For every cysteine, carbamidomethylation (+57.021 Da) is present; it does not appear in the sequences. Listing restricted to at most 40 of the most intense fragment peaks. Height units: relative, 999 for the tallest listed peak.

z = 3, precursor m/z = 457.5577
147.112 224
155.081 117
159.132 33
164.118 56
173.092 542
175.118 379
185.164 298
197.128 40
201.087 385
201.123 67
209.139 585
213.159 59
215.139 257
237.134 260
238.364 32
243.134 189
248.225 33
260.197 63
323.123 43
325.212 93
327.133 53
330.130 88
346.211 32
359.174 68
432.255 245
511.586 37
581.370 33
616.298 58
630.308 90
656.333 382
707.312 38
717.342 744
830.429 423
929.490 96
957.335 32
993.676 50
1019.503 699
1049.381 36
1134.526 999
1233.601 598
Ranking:
* HVDGVRCDSGIR - 99%
PTMs: only the fixed ones | Formula: C54H91N21O19S | Bond coverage: 6 of 11 | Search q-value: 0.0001 | Species: Caenorhabditis elegans
Identified fragments:
y1	175.12
y4	432.26
y6	707.31
y9	1019.50
y10	1134.53
y11	1233.60
b2	237.13
a2	209.14

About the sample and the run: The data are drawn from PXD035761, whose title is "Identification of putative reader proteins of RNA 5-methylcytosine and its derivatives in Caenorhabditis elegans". The sample material stems from Caenorhabditis elegans. Experimental condition: material: whole worm lysate, RNA bait pulldown; time: gravid adult; medium: NGM plates with E. coli HB101. The digesting enzyme was trypsin. These spectra were measured on Q Exactive. Peaks come from MaxQuant's processed lists, in which most multiply charged fragments are given as 1+.